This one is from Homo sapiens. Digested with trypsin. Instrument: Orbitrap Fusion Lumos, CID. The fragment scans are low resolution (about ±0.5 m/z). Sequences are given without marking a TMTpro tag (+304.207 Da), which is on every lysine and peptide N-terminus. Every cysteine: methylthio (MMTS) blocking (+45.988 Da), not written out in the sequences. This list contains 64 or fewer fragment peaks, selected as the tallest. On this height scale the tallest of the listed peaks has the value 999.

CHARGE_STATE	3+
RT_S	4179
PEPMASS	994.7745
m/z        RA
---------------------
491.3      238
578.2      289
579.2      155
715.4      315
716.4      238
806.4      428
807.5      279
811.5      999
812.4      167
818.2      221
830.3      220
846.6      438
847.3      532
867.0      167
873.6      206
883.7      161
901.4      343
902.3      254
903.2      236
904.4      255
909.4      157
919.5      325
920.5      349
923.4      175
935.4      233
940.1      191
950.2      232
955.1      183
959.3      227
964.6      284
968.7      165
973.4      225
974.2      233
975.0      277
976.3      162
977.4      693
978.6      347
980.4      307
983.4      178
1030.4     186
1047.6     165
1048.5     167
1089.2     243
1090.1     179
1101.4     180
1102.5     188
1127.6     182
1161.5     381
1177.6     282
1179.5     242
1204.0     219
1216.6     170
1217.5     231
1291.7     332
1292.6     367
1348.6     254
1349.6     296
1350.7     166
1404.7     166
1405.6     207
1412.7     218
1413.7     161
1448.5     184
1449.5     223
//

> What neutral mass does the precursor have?
A neutral mass of 2981.302 Da follows from (m/z − 1.00728) × 3.

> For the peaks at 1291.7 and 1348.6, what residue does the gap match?
They sit 56.9 apart, and that matches glycine (G) (residue mass 57.0).

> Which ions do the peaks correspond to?
y6 578.2 | y7 +H 715.4 | y8 +D 830.3 | y9 +A 901.4 | y10 +E 1030.4 | y11 +A 1101.4 | y12 +D 1216.6 | y14 +TM 1448.5 | y16^2 +GW 846.6 | y21^2 1089.2 | b5 806.4 | b6 +L 919.5 | b8 +GA 1047.6 | b10 +ED 1291.7 | b11 +G 1348.6 | b16^2 977.4 | b25^2 1404.7 | y5 or b2 491.3 | y15^2 or b13^2 818.2 | b5 isotope 807.5 | y9 isotope 902.3

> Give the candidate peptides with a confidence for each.
* GELSDLGAEDGWTMDAEADHSGGSDR (confidence 0.99)

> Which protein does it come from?
A-kinase anchor protein 1, mitochondrial (AKAP1, Q92667), residues 550 to 575.